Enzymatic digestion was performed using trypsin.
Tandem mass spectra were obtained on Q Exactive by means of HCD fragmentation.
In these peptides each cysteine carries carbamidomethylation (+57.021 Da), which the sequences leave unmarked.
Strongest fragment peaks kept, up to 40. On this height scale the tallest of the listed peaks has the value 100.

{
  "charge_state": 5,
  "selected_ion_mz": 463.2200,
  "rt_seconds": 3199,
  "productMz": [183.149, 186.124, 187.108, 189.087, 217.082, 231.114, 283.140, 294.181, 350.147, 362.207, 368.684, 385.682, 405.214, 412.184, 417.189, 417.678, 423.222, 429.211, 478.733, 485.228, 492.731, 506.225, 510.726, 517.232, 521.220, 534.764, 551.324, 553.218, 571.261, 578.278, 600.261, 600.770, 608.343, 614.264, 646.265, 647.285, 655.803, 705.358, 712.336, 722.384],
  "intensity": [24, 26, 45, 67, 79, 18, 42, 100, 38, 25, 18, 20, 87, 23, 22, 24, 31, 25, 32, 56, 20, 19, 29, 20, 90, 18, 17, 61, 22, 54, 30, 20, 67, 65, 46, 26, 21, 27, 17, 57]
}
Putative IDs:
#1 SVSELPIM(ox)HQDWLNGKEFK plus a potassium ion in place of a proton (+37.956 Da), site not determined (outside chance, 35%)
#2 something else (favoured, 65%)
Fragment ions: {"187.108": "b2", "294.181": "y2", "405.214": "y3-H2O", "423.222": "y3", "429.211": "internal NGKE", "551.324": "y4", "608.343": "y5", "646.265": "b11++", "705.358": "y6-NH3", "722.384": "y6"}